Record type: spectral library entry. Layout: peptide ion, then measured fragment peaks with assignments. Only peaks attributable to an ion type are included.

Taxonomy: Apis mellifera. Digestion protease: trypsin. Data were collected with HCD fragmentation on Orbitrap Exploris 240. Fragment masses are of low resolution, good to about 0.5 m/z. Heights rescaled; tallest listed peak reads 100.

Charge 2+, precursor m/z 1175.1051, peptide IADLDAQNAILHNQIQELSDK
147.1/23.0 "y1+"
157.1/12.8 "a2+"
185.2/17.3 "b2+"
262.2/23.7 "y2+"
300.2/100.0 "b3+"
331.2/12.2 "y3-H2O+"
349.2/55.5 "y3+"
385.2/27.2 "a4+"
413.2/14.9 "b4+"
462.3/36.3 "y4+"
500.3/17.2 "a5+"
510.2/20.2 "b5-H2O+"
528.3/11.8 "b5+"
591.3/29.2 "y5+"
606.4/20.7 "y10++"
702.4/21.5 "y6-NH3+"
710.5/11.1 "b7-NH3+ or y12-H2O++"
719.4/37.6 "y6+"
727.3/14.9 "b7+"
832.5/22.2 "y7+"
841.4/13.9 "b8+"
912.5/29.4 "b9+"
960.6/19.2 "y8+"
1074.6/30.9 "y9+"
1075.6/12.9 "y9+ isotope"
1211.7/54.2 "y10+"
1212.7/19.5 "y10+ isotope"
1324.8/40.3 "y11+"
1325.8/19.7 "y11+ isotope"
1509.0/11.8 "y13+"
1517.9/12.2 "b14+"
1623.0/13.3 "y14+"
1624.1/12.9 "y14+ isotope"
Confidence: 99%

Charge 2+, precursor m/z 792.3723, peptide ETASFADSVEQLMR
158.1/26.2 "y1-NH3+"
175.3/67.6 "y1+"
203.2/38.7 "a2+"
213.2/100.0 "b2-H2O+"
231.2/33.2 "b2+"
284.2/61.7 "b3-H2O+"
288.3/28.3 "y2-H2O+"
302.1/21.5 "b3+"
306.2/43.8 "y2+"
371.2/57.0 "b4-H2O+"
372.2/19.5 "b4-H2O+ isotope"
419.3/22.3 "y3+"
547.3/45.8 "y4+"
548.3/22.4 "y4+ isotope"
676.4/43.3 "y5+"
775.5/22.5 "y6+"
862.5/78.4 "y7+"
977.6/66.5 "y8+"
1048.6/80.2 "y9+"
1195.7/24.2 "y10+"
Confidence: 99%

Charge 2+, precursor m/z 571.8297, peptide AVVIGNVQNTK
143.2/73.0 "a2+"
147.3/27.9 "y1+"
171.2/100.0 "b2+"
248.2/11.4 "y2+"
270.2/37.9 "b3+"
362.2/23.6 "y3+"
472.3/80.7 "y4-H2O+"
490.3/19.6 "y4+"
562.8/16.3 "prec-H2O++"
703.4/10.2 "y6+"
760.5/63.5 "y7+"
761.5/16.1 "y7+ isotope"
873.5/29.3 "y8+"
972.7/11.3 "y9+"
Confidence: 99%

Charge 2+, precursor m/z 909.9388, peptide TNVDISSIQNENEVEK
147.2/23.5 "y1+"
199.1/23.6 "b2-NH3+"
216.2/100.0 "b2+"
258.2/19.9 "y2-H2O+"
276.2/12.5 "y2+"
298.1/11.5 "b3-NH3+"
315.2/13.5 "b3+"
375.4/15.7 "y3+"
412.2/8.1 "b4-H2O+"
413.2/12.7 "b4-NH3+"
430.2/36.1 "b4+"
486.3/8.8 "y4-H2O+ or y8-H2O++"
515.3/14.1 "a5+"
618.4/14.8 "y5+"
630.4/13.0 "b6+"
861.5/11.9 "y7+"
989.6/13.4 "y8+"
1189.7/11.9 "y10+"
1276.8/26.4 "y11+"
1277.7/10.8 "y11+ isotope"
Confidence: 99%

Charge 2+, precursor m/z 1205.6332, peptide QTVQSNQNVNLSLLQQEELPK
147.2/27.9 "y1+"
212.2/28.9 "b2-H2O+"
226.2/26.0 "y2-H2O+"
230.2/35.0 "b2+"
244.2/100.0 "y2+"
311.2/31.9 "b3-H2O+"
329.2/35.1 "b3+"
357.2/34.8 "y3+"
439.2/34.0 "b4-H2O+"
527.2/19.2 "b5-NH3+"
615.3/29.1 "y5+"
640.3/17.0 "b6-H2O+"
743.4/25.9 "y6+"
768.4/16.6 "b7-H2O+"
769.5/30.7 "b7-NH3+"
854.5/20.7 "y7-NH3+"
871.6/27.3 "y7+"
882.5/16.7 "b8-H2O+"
982.6/23.4 "b9-NH3+"
984.7/30.8 "y8+"
1097.7/14.9 "y9+"
1184.7/46.1 "y10+"
1185.8/20.8 "y10+ isotope"
1411.9/40.6 "y12+"
1412.9/24.7 "y12+ isotope"
Confidence: 99%